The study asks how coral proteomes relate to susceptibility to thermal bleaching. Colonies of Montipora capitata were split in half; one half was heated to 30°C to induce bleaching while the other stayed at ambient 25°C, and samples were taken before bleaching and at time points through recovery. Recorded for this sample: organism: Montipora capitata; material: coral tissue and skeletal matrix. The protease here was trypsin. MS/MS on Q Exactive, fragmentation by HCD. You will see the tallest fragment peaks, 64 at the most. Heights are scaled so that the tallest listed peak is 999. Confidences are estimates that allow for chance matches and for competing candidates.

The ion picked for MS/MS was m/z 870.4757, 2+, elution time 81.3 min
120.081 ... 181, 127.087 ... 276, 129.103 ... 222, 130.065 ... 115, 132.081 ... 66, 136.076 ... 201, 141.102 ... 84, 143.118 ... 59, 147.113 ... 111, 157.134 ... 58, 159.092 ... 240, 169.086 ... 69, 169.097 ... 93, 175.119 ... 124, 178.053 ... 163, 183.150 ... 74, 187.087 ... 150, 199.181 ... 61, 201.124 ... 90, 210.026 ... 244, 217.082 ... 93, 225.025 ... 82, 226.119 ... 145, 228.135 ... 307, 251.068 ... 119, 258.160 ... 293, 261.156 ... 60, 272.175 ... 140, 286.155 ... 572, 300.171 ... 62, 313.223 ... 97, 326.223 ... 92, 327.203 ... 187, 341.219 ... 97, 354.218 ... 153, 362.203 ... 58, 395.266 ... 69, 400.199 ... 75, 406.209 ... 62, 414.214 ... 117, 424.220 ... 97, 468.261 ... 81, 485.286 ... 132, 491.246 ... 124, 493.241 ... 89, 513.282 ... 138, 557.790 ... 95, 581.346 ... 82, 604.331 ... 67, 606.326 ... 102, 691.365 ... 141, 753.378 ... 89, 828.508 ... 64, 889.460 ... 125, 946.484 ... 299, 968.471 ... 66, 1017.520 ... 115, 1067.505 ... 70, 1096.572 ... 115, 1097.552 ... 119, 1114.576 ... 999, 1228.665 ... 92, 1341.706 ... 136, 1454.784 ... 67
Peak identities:
147.11,y(1) +K
261.16,y(2) +N
362.20,y(3) +T
491.25,y(4) +E
604.33,y(5) +I
691.37,y(6) +S
889.46,y(8) +PT
946.48,y(9) +G
1017.52,y(10) +A
1114.58,y(11) +P
557.79,y(11)^2+
1341.71,y(14) +GGL
1454.78,y(15) +I
286.16,b(2) +VW
513.28,b(5) +IGG
129.10,y(1)-18
1096.57,y(11)-18
1097.55,y(11)-17
258.16,a(2)
485.29,a(5)
141.10,int PA-28
169.10,int PA
201.12,int SI
226.12,int PAG
228.14,int IGG
272.18,int WI-28
300.17,int WI
341.22,int IGGL
414.21,int WIGG
424.22,int PAGPT
159.09,W immonium
Ranking: {"VWIGGLPAGPTSIETNK": 0.99}
Formula: C79H126N20O24; Monoisotopic mass: 1738.9254 Da; Backbone bonds with an ion: 13 of 16; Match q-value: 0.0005; Neutral mass: 1738.937 Da